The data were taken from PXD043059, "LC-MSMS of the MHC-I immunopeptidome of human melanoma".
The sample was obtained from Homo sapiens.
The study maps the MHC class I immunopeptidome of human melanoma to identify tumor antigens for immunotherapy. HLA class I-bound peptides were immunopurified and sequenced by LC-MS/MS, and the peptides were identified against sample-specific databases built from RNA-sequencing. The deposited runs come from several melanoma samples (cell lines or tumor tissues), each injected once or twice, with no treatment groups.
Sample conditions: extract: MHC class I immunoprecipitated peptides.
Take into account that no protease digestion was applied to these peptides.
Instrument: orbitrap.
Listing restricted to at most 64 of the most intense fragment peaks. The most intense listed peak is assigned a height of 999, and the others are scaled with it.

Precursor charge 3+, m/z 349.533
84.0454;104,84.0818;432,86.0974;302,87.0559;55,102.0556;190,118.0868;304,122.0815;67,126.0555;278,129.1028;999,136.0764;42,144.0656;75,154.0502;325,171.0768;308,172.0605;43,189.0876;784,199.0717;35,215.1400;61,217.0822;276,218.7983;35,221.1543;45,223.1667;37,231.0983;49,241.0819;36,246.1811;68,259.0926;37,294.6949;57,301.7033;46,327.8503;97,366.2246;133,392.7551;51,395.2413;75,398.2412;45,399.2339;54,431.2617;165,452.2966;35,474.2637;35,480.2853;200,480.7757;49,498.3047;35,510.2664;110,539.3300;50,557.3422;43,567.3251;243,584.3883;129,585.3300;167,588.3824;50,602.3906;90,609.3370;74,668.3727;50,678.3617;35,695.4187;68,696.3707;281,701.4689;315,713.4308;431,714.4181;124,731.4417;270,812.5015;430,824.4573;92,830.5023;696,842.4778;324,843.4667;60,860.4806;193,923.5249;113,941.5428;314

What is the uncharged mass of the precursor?
The expression (m/z − 1.00728) × 3 evaluates to 1045.577 Da.

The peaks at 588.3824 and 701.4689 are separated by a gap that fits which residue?
The residue matching the gap of 113.0865 is leucine or isoleucine (L/I), residue mass 113.0841.

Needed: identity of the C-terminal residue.
Valine, written V.

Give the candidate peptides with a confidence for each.
* SEELRVSKV, 0.99

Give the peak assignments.
m/z 84.05: immonium E-H2O
m/z 84.08: immonium K-NH3
m/z 86.10: immonium L/I
m/z 102.06: immonium E
m/z 118.09: y1
m/z 189.09: a2
m/z 199.07: b2-H2O
m/z 217.08: b2
m/z 246.18: y2
m/z 294.69: y5++
m/z 399.23: ELR internal
m/z 480.29: y8++
m/z 498.30: ELRV internal
m/z 588.38: y5
m/z 696.37: b6-H2O
m/z 701.47: y6
m/z 812.50: y7-H2O
m/z 830.50: y7
m/z 941.54: y8-H2O

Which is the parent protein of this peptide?
EPM2A-interacting protein 1 (EPM2AIP1, Q7L775), residues 395 to 403.

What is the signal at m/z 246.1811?
You are looking at y2 at m/z 246.1811, which corresponds to the last 2 residues (KV), charge 1+.